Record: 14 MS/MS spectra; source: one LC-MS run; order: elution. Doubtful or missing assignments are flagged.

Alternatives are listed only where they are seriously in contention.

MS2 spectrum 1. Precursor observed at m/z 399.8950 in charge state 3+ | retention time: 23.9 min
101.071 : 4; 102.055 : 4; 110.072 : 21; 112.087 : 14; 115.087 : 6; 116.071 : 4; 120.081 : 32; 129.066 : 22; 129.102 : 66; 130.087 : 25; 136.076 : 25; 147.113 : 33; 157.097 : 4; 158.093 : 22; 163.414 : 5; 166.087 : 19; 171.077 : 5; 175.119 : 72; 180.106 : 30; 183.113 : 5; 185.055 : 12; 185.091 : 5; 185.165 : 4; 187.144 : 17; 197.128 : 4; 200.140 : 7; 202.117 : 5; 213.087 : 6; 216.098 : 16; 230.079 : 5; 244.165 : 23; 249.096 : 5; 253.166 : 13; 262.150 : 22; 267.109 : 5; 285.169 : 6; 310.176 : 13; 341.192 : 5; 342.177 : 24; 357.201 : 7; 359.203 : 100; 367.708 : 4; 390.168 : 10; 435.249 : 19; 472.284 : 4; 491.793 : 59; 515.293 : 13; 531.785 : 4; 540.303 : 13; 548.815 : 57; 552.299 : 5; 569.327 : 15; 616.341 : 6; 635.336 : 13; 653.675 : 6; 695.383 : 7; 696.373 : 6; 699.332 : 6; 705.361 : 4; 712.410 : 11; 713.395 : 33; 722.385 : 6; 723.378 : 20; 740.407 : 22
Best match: TNLRPTGVPSR (prob. 75%)
Matched peaks:
mz,ion
175.119,y1
262.150,y2
359.203,y3
180.106,y3++
515.293,y5
616.341,y6
713.395,y7
357.201,y7++
435.249,y8++
491.793,y9++
548.815,y10++
216.098,b2
740.407,b7
158.093,y1-NH3
341.192,y3-H2O
342.177,y3-NH3
695.383,y7-H2O
696.373,y7-NH3
540.303,y10-NH3++
723.378,b7-NH3
712.410,a7
129.102,internal GV-CO
157.097,internal GV
185.091,internal PS
197.128,internal VP
112.087,imm. R-NH3

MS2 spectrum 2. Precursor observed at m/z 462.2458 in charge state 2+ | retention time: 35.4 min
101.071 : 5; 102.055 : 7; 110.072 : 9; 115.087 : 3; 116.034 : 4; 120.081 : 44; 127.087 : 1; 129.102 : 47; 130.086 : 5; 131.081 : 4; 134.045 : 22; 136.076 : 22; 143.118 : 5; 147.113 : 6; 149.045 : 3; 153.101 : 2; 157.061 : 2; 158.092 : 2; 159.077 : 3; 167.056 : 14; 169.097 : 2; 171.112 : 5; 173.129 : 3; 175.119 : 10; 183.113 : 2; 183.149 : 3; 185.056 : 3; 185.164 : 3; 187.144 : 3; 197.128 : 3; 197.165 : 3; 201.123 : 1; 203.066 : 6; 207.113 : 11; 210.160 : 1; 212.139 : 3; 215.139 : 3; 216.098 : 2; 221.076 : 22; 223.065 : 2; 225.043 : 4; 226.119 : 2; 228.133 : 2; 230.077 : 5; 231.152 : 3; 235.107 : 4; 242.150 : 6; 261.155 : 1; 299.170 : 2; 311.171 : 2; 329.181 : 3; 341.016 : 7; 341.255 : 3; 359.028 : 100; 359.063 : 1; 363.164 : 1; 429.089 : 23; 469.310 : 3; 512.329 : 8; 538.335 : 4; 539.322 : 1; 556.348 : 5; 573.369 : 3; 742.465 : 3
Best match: KVLQSFSD (prob. 98%)
Matched peaks:
mz,ion
134.045,y1
221.076,y2
341.255,b3
469.310,b4
556.348,b5
116.034,y1-H2O
203.066,y2-H2O
210.160,b2-H2O
538.335,b5-H2O
539.322,b5-NH3
311.171,internal LQS-H2O
329.181,internal LQS
363.164,internal QSF
101.071,imm. Q
120.081,imm. F

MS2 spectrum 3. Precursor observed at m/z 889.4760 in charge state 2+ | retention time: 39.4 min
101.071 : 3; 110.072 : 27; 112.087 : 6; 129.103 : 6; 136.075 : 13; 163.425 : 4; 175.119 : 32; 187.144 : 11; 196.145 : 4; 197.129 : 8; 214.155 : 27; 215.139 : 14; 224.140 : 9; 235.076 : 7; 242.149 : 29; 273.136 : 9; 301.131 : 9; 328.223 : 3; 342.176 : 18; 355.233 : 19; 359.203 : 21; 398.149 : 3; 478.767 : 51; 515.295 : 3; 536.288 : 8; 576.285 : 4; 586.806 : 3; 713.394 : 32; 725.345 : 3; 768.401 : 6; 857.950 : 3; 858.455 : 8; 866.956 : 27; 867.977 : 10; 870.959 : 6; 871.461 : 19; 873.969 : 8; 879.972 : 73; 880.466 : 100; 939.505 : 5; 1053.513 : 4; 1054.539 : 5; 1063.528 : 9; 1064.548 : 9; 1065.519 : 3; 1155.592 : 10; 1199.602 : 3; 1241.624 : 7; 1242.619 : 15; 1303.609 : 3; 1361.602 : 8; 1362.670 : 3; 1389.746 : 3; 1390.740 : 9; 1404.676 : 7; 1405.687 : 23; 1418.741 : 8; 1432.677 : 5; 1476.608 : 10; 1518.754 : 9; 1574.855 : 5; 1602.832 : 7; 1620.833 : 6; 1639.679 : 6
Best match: QLIYSTN(deam)SRPTGVPSR as its M+1 isotope (prob. 90%)
Matched peaks:
mz,ion
175.119,y1
359.203,y3
515.295,y5
713.394,y7
478.767,y9++
536.288,y10++
586.806,y11++
768.401,y14++
242.149,b2
355.233,b3
1064.548,b9
1418.741,b13
1602.832,b15
342.176,y3-NH3
939.505,y9-NH3
1054.539,y10-NH3
1155.592,y11-NH3
1241.624,y12-H2O
1242.619,y12-NH3
1404.676,y13-H2O
1405.687,y13-NH3
1518.754,y14-NH3
224.140,b2-H2O
101.071,a1
214.155,a2
1390.740,a13
879.972,precursor-H2O++
880.466,precursor-NH3++
197.129,internal VP
112.087,imm. R-NH3
136.075,imm. Y

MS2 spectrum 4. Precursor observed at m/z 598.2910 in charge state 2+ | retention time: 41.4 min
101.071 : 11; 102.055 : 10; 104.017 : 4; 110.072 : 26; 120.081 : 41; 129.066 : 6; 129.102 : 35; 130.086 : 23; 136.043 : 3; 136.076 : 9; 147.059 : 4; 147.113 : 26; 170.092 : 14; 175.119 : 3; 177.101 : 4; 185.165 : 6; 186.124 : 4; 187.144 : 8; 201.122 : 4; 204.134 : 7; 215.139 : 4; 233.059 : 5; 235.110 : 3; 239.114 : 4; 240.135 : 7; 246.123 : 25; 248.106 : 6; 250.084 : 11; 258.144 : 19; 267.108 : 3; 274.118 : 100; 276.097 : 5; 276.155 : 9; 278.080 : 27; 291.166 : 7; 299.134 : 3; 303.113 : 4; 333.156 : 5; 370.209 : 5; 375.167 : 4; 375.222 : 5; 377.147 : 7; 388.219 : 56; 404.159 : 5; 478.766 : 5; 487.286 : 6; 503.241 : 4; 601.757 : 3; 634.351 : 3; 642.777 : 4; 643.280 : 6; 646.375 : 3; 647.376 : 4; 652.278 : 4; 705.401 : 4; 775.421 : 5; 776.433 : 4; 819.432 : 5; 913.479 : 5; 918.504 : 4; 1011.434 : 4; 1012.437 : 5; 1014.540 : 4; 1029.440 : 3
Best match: NM(diox)VNAFVPSGK (prob. 80%)
Matched peaks:
mz,ion
147.113,y1
204.134,y2
291.166,y3
388.219,y4
487.286,y5
634.351,y6
819.432,y8
918.504,y9
278.080,b2
377.147,b3
129.102,y1-H2O
130.086,y1-NH3
186.124,y2-H2O
370.209,y4-H2O
250.084,a2
333.156,internal NAF
120.081,imm. F

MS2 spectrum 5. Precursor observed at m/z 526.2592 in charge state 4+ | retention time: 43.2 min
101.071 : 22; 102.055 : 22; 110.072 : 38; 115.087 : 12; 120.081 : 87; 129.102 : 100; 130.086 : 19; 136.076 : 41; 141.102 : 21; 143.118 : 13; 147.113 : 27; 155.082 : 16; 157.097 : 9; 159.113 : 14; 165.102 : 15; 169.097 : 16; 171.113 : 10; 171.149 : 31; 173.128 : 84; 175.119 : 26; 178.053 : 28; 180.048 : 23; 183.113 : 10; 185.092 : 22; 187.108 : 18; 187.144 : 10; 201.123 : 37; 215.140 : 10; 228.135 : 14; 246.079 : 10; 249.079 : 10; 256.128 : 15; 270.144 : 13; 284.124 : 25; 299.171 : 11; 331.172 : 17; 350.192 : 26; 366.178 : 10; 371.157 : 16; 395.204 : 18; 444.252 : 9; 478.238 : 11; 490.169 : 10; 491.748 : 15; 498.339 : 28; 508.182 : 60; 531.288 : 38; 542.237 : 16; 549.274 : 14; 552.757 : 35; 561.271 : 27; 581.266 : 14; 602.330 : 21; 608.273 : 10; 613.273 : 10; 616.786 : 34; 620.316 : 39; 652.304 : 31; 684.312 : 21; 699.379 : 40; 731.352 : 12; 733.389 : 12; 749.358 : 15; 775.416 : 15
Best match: SGTVEHHELNQAIAAM(ox)GYR as its M+2 isotope (prob. 90%)
Matched peaks:
mz,ion
175.119,y1
395.204,y3
542.237,y4
613.273,y5
684.312,y6
552.757,b10++
616.786,b11++
652.304,b12++
478.238,y4-CH4SO
549.274,y5-CH4SO
620.316,y6-CH4SO
608.273,b11-NH3++
101.071,imm. Q
102.055,imm. E
110.072,imm. H
136.076,imm. Y

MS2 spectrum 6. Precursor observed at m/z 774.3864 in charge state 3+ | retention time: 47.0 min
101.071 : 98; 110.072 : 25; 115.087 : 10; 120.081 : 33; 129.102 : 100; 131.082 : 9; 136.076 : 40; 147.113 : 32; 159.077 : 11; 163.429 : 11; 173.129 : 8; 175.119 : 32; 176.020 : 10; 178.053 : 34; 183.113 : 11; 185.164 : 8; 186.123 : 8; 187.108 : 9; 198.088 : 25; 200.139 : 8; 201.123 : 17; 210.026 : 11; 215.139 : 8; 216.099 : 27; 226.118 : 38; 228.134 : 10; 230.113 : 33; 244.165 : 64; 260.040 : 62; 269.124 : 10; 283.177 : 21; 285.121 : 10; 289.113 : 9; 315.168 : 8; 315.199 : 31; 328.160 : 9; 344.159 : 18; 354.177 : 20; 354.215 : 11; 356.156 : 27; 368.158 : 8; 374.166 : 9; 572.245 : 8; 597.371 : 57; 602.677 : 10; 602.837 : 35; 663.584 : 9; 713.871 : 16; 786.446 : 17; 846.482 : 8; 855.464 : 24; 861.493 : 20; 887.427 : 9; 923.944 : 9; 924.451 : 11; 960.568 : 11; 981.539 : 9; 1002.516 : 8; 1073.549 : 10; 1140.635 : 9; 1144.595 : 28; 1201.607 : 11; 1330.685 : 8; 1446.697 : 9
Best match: ASQSVSSNLDWYQQQPGKAPK as its M+2 isotope (prob. 95%)
Matched peaks:
mz,ion
147.113,y1
244.165,y2
315.199,y3
597.371,y6
981.539,y9
1144.595,y10
1330.685,y11
923.944,y16++
159.077,b2
374.166,b4
129.102,y1-H2O
269.124,b3-H2O
356.156,b4-H2O
131.082,a2
283.177,internal PGK
289.113,internal SSN
315.168,internal QSV
354.177,internal QQP
354.215,internal PGKA
101.071,imm. Q
136.076,imm. Y
924.451,y16++ isotope

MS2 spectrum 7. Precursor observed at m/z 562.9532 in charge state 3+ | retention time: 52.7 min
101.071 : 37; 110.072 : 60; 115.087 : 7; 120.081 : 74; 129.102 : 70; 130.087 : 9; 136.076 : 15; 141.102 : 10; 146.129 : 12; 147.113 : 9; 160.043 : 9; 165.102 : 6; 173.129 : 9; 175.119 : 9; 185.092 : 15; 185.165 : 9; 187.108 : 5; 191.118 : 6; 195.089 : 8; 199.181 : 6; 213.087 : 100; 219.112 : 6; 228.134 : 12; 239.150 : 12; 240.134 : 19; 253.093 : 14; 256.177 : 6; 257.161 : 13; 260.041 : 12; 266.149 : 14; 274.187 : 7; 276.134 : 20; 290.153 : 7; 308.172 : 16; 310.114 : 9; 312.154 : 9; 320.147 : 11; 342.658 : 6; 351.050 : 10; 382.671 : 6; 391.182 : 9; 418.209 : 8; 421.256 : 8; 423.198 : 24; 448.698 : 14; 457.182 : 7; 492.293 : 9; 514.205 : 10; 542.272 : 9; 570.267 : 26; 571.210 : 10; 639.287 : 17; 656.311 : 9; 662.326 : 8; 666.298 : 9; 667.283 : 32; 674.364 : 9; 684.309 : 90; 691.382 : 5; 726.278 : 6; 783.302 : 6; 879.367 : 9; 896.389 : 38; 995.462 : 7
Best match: LGHDFNPN(deam)VQAAFQK (prob. 80%) or LGHDFNPNVQAAFQK as its M+1 isotope (prob. 10%)
The 1 Da shift has two readings: isotope or deamidation.
Matched peaks for the leading candidate:
mz,ion
147.113,y1
308.172,b3
423.198,b4
570.267,b5
684.309,b6
342.658,b6++
391.182,b7++
896.389,b8
448.698,b8++
995.462,b9
129.102,y1-H2O
130.087,y1-NH3
257.161,y2-H2O
666.298,b6-H2O
667.283,b6-NH3
382.671,b7-NH3++
879.367,b8-NH3
542.272,a5
656.311,a6
185.092,internal PN(deam)-CO
191.118,internal AF-CO
195.089,internal GH
213.087,internal PN(deam)
219.112,internal AF
228.134,internal VQ
253.093,internal HD
276.134,internal FQ
310.114,internal GHD
312.154,internal PN(deam)V
418.209,internal QAAF
457.182,internal GHDF
514.205,internal HDFN
101.071,imm. Q
110.072,imm. H
120.081,imm. F

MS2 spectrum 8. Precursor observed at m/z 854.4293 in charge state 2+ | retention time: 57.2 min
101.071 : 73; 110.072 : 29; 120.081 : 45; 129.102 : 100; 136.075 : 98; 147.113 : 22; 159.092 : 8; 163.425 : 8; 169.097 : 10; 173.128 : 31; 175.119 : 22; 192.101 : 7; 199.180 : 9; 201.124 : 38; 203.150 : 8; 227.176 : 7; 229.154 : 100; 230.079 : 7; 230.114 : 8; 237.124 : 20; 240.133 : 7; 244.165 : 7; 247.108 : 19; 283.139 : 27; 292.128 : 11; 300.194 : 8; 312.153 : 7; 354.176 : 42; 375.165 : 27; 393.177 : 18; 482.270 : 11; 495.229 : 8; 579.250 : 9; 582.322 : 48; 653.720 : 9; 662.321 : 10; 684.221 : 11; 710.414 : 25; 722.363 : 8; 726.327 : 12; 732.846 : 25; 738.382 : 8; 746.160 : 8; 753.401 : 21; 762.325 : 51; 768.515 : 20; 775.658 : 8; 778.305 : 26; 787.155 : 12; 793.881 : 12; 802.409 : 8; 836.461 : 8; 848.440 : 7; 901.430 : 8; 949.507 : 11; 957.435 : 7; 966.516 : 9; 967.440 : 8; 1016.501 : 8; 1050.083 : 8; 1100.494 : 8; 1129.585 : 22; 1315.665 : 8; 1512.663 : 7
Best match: YTQWYQQKPGQAPL (prob. 99%)
Matched peaks:
mz,ion
229.154,y2
300.194,y3
582.322,y6
710.414,y7
966.516,y9
1129.585,y10
1315.665,y11
722.363,y12++
393.177,b3
579.250,b4
949.507,y9-NH3
247.108,b2-H2O
375.165,b3-H2O
237.124,a2
283.139,internal PGQ
354.176,internal PGQA
482.270,internal QQKP
101.071,imm. Q
136.075,imm. Y
159.092,imm. W

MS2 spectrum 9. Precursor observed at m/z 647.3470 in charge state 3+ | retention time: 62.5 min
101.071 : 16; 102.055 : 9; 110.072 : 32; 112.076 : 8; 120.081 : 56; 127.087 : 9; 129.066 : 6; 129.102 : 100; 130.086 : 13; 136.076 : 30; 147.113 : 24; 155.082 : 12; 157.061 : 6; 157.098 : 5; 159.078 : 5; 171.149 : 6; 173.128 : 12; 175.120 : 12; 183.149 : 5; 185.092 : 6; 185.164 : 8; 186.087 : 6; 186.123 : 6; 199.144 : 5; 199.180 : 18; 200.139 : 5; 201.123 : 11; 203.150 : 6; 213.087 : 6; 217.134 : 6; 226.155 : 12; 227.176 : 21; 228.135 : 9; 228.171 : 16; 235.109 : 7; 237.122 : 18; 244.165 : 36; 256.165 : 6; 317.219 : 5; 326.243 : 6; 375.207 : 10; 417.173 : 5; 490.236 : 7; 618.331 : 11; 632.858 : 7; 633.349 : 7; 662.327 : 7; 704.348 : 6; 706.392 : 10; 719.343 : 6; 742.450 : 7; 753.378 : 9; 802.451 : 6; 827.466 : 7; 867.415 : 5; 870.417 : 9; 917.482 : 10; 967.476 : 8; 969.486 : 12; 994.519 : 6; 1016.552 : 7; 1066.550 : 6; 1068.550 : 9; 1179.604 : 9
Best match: no peptide assigned

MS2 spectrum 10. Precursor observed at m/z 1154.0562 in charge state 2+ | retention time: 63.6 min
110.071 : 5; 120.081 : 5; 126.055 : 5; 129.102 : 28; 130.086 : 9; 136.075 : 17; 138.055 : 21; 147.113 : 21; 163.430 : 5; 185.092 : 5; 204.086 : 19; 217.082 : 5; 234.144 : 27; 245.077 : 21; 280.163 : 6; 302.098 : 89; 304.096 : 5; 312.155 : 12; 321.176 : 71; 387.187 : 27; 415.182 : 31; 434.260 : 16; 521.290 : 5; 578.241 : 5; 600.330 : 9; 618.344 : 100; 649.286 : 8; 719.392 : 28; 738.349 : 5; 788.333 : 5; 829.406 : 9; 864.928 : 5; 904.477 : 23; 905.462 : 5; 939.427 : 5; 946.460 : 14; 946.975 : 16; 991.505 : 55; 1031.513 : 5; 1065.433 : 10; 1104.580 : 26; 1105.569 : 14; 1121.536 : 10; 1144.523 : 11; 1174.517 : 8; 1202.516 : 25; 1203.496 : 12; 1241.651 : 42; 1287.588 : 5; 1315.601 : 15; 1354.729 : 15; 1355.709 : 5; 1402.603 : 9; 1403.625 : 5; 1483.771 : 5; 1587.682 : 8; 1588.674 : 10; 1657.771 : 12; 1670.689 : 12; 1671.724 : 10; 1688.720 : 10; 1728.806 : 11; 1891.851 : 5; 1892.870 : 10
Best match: DEGIYAC[+71.0371]ELHLSGQTPSISSK as its M+1 isotope (prob. 90%)
Matched peaks:
mz,ion
147.113,y1
234.144,y2
321.176,y3
434.260,y4
521.290,y5
618.344,y6
719.392,y7
904.477,y9
991.505,y10
1104.580,y11
1241.651,y12
1354.729,y13
1483.771,y14
829.406,y15++
864.928,y16++
946.460,y17++
1031.513,y19++
245.077,b2
302.098,b3
415.182,b4
578.241,b5
649.286,b6
1202.516,b10
1315.601,b11
1587.682,b14
129.102,y1-H2O
130.086,y1-NH3
600.330,y6-H2O
1671.724,b15-NH3
217.082,a2
387.187,a4
1174.517,a10
185.092,internal PS
304.096,internal C[+71.0371]E
110.071,imm. H
136.075,imm. Y
1588.674,b14 isotope

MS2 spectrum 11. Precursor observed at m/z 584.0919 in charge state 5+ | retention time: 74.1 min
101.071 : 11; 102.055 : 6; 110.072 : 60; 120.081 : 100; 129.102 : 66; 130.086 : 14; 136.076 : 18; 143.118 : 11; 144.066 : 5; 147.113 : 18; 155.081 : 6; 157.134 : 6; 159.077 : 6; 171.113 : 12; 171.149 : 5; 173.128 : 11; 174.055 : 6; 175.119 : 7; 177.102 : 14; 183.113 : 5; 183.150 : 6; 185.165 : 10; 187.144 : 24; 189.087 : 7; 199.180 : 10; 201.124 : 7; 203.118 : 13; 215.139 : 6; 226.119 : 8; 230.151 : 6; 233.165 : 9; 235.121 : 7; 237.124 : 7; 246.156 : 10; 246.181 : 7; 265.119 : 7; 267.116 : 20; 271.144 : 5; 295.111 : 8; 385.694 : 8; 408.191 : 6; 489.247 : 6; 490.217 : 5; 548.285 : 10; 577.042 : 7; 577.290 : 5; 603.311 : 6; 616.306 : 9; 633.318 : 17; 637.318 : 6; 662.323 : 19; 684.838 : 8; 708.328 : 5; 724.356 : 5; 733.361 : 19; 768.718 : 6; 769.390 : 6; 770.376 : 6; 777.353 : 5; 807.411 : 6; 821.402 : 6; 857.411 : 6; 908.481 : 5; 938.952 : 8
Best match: M(ox)FLGFPTTKTYFPHFNLSHGSDQVK as its M+1 isotope (prob. 99%)
Matched peaks:
mz,ion
147.113,y1
246.181,y2
633.318,y6
770.376,y7
385.694,y7++
857.411,y8
616.306,y11++
684.838,y12++
733.361,y13++
489.247,y13+++
938.952,y16++
768.718,y20+++
295.111,b2
408.191,b3
129.102,y1-H2O
130.086,y1-NH3
724.356,y13-H2O++
548.285,b5-CH4SO
267.116,a2
143.118,internal LG-CO
171.113,internal LG
173.128,internal LS-CO
183.113,internal LS-H2O
201.124,internal LS
230.151,internal TK
235.121,internal PH
237.124,internal TY-CO
265.119,internal TY
101.071,imm. Q
110.072,imm. H
120.081,imm. F
136.076,imm. Y

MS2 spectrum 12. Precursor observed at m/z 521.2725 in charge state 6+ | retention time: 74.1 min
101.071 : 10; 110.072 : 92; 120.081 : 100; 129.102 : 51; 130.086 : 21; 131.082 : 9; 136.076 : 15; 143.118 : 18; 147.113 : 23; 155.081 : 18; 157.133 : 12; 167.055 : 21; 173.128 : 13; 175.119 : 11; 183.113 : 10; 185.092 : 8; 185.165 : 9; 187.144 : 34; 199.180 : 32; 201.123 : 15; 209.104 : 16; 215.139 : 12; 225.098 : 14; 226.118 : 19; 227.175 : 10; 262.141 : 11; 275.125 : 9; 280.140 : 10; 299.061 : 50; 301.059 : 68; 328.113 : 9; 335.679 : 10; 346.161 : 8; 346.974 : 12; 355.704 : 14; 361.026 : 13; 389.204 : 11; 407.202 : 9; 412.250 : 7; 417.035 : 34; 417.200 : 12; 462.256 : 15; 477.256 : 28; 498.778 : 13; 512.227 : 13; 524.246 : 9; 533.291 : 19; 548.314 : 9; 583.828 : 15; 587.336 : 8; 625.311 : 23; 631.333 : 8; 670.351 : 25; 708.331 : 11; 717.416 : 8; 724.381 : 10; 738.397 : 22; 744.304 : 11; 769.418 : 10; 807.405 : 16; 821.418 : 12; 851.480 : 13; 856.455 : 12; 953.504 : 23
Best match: LLSHC[+71.0371]LLVTLAAHHPDDFNPSVHASLDK as its M+1 isotope (prob. 90%)
Matched peaks:
mz,ion
147.113,y1
262.141,y2
462.256,y4
533.291,y5
670.351,y6
335.679,y6++
769.418,y7
856.455,y8
953.504,y9
477.256,y9++
227.175,b2
625.311,b5
738.397,b6
851.480,b7
129.102,y1-H2O
130.086,y1-NH3
199.180,a2
173.128,internal LS-CO
183.113,internal LS-H2O
185.092,internal PS
187.144,internal TL-CO
201.123,internal LS
209.104,internal AH
215.139,internal TL
225.098,internal SH
275.125,internal HH
280.140,internal AAH
328.113,internal PDD
346.161,internal AHH
417.200,internal AAHH
512.227,internal LSHC[+71.0371]
110.072,imm. H
120.081,imm. F

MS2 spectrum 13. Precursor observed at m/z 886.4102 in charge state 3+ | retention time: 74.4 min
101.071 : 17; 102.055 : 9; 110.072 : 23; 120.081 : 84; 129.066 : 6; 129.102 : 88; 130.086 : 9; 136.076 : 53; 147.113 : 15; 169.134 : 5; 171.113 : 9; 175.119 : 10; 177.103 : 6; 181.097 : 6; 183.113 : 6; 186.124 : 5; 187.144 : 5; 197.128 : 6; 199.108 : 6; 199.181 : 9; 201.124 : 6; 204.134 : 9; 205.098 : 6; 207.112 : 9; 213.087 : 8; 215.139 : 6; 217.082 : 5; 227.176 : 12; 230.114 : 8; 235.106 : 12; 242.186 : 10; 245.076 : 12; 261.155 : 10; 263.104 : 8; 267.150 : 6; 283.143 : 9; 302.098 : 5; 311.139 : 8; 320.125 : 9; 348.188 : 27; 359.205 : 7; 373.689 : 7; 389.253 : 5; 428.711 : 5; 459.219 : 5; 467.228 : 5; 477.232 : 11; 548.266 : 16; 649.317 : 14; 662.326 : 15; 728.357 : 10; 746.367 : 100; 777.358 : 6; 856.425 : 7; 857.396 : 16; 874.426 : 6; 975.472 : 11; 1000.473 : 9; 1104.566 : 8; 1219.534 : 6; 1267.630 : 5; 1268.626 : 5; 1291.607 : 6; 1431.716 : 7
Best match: LKFYFN(deam)GEYAGFDETQPTAESGGK (prob. 90%)
Matched peaks:
mz,ion
147.113,y1
204.134,y2
261.155,y3
348.188,y4
477.232,y5
548.266,y6
649.317,y7
746.367,y8
373.689,y8++
874.426,y9
975.472,y10
1219.534,y12
242.186,b2
389.253,b3
1000.473,b8
1291.607,b11
777.358,b13++
129.102,y1-H2O
130.086,y1-NH3
459.219,y5-H2O
230.114,y5-H2O++
728.357,y8-H2O
856.425,y9-H2O
857.396,y9-NH3
428.711,y9-H2O++
186.124,b3-H2O++
129.066,internal AG
171.113,internal PT-CO
177.103,internal GF-CO
181.097,internal PT-H2O
199.108,internal PT
205.098,internal GF
207.112,internal YA-CO
217.082,internal ES
235.106,internal YA
245.076,internal DE
263.104,internal FN(deam)
283.143,internal FY-CO
302.098,internal N(deam)GE
311.139,internal FY
320.125,internal FN(deam)G
101.071,imm. Q
102.055,imm. E
120.081,imm. F
136.076,imm. Y

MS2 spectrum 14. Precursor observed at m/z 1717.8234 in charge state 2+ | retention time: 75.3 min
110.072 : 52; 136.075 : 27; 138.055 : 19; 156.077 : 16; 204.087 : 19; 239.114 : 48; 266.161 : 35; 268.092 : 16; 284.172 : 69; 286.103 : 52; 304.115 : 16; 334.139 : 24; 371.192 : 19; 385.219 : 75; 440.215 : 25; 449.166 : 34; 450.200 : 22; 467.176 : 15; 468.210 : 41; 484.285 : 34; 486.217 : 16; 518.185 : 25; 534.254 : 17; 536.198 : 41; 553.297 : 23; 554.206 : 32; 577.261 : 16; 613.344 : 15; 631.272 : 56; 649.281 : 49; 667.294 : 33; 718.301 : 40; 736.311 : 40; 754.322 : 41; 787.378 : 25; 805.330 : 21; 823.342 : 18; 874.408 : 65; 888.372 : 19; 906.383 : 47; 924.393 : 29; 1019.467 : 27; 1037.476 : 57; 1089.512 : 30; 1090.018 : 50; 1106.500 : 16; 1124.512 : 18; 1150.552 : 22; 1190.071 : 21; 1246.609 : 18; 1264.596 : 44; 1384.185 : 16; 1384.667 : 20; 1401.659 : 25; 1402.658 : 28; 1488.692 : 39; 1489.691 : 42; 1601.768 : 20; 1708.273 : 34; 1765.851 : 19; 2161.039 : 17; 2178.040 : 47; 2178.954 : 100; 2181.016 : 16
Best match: DSTYSLSSTLSLPTSQYLSHNLYSC[+71.0371]EVTHK as its M+2 isotope (prob. 90%)
Matched peaks:
mz,ion
284.172,y2
385.219,y3
484.285,y4
787.378,y6
874.408,y7
1037.476,y8
1150.552,y9
1264.596,y10
1401.659,y11
1488.692,y12
1601.768,y13
2178.040,y18
1089.512,y18++
304.115,b3
467.176,b4
554.206,b5
667.294,b6
754.322,b7
266.161,y2-H2O
1019.467,y8-H2O
286.103,b3-H2O
449.166,b4-H2O
536.198,b5-H2O
649.281,b6-H2O
736.311,b7-H2O
823.342,b8-H2O
924.393,b9-H2O
1124.512,b11-H2O
1190.071,b22-NH3++
239.114,internal TH
577.261,internal PTSQY
110.072,imm. H
136.075,imm. Y
1090.018,y18++ isotope
1402.658,y11 isotope
1489.691,y12 isotope

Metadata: The sample comes from Sus scrofa domesticus. Experimental condition: strain: primary endometrial cells; material: extracellular vesicles from cell culture medium; medium: DMEM without fetal bovine serum. The digesting enzyme was trypsin. Acquisition was done on Q Exactive.